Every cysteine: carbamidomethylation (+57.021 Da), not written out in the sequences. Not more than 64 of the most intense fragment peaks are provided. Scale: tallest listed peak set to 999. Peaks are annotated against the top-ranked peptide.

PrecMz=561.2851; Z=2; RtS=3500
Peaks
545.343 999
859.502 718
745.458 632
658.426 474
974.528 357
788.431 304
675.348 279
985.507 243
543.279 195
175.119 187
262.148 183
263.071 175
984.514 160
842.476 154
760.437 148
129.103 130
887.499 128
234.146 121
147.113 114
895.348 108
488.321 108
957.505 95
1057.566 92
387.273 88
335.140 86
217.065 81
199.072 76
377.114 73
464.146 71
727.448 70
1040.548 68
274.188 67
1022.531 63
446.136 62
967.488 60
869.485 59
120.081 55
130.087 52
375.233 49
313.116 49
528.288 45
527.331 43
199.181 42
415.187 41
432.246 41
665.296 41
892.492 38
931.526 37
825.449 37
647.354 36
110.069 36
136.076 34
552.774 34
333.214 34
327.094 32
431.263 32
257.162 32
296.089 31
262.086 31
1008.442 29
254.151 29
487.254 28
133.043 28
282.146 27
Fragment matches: y1 +R at 175.119, y2 +V at 274.188, y3 +L at 387.273, y4 +T at 488.321, y5 +G at 545.343, y6 +L at 658.426, y7 +S at 745.458, y8 +N at 859.502, y9 +D at 974.528, b2 +M[+15.9949]D at 263.071, b3 +N at 377.114, b4 +S at 464.146, y2-17 at 257.162, y5-18 at 527.331, y7-18 at 727.448, y8-17 at 842.476, y9-17 at 957.505, b2-64 at 199.072, b3-64 at 313.116, b4-18 at 446.136, precursor-17^2+ at 552.774
Ranked matches:
- M[+15.9949]DNSLGTLVR [very high, 99%]
Formula: C45H80N14O17S
Calculated mass: 1120.5547 Da
Precursor error: +0.9 ppm
Cleavages seen: 9 of 9
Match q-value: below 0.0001
Protein: Dynein axonemal light chain 1 (g.6666, A0A1B6FSZ3)
Observed mass: 1120.556 Da
Apparently also in the isolation window: REELFIVSK/2 at m/z 560.82, with y1 at 147.113, y2 at 234.146, y3 at 333.214, b5 at 675.348, b6 at 788.431, b7 at 887.499

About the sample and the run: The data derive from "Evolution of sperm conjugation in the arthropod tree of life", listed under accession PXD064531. The study traces how sperm conjugation evolved across arthropods and uses comparative proteomics of spermatostyles (sperm conjugate structures) from true bugs to test for molecular convergence with beetles. Spermatostyles pooled from several males were prepared in two replicate samples per species, each split into four gel slices. Recorded for this sample: organism: Cuerna striata; material: spermatostyles (pooled from several males); extract: SDS-PAGE gel slice, in-gel tryptic digest; fraction: gel slice 4. Protein cleavage by trypsin. Data were collected on Orbitrap Fusion Lumos.